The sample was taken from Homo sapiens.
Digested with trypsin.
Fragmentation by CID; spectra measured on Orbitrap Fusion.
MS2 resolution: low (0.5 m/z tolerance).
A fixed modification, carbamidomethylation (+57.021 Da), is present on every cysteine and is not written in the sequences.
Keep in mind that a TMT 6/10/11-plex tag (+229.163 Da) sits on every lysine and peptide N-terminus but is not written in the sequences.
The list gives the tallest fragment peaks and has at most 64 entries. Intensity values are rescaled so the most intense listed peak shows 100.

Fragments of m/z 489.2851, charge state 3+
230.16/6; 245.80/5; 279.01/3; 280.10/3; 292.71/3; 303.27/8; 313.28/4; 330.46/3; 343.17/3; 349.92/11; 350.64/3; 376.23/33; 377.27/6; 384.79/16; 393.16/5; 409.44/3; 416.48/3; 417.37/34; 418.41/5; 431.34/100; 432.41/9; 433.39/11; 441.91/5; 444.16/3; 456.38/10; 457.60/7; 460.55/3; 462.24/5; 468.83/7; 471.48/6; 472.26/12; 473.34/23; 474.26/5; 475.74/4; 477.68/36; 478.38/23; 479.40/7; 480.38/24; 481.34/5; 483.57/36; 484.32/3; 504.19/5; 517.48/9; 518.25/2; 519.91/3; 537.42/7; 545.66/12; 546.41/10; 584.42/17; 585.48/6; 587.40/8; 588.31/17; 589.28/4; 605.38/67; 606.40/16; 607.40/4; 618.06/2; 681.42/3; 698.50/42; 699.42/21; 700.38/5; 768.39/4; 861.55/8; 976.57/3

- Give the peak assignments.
  b5++: 431.34
y3: 605.38
b4: 698.50
precursor-H2O+++: 483.57
y1: 376.23
y2-NH3: 473.34
b4 13C: 699.42
y3-NH3: 588.31
b3: 584.42
y3 13C: 606.40
y4++: 384.79
y2-H2O: 472.26
b7++: 545.66
b4++: 349.92
b2: 456.38
y3++: 303.27
y3-H2O: 587.40
b5: 861.55
y1 13C: 377.27
b3 13C: 585.48
y2-NH3 13C: 474.26
y5++: 441.91
y3-NH3 13C: 589.28
y4: 768.39
b6: 976.57
b4-NH3: 681.42

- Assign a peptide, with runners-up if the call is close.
  ILQNYDNK
Estimated confidence: 0.99
Alternatives: none in contention

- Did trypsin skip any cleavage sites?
  Zero.